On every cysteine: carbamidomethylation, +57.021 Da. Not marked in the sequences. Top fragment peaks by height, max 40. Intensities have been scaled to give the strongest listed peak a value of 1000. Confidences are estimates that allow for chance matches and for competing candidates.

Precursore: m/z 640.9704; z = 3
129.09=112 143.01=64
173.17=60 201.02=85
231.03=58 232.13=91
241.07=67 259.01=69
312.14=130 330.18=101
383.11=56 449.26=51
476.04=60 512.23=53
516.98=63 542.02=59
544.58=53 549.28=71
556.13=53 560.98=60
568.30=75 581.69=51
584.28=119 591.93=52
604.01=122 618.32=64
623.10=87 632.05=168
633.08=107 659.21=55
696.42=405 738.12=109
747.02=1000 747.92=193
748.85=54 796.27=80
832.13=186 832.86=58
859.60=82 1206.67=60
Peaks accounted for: 618.32 is y5, 859.60 is y7 +LK, 1206.67 is y10 +SEM, 604.01 is y10^2+, 696.42 is y12^2+ +GQ, 747.02 is y13^2+ +T, 832.13 is y15^2+ +AV, 259.01 is b2 +EE, 330.18 is b3 +A, 738.12 is y13-H2O^2+, 241.07 is b2-H2O, 312.14 is b3-H2O, 512.23 is b5-H2O, 231.03 is a2
Hits:
1) EEAVTGQSEMLKAEENR [good, 90%]
PTMs: none | Calculated monoisotopic mass: 1919.8895 Da | Intensity explained: 55% | Bonds covered: 7 of 16 | Measured neutral mass: 1919.889 Da

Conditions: The protein sample was treated with trypsin for digestion. Peptides were fragmented with HCD and the spectra were recorded on Orbitrap Fusion. Low-resolution MS/MS; allow 0.5 m/z on fragment masses.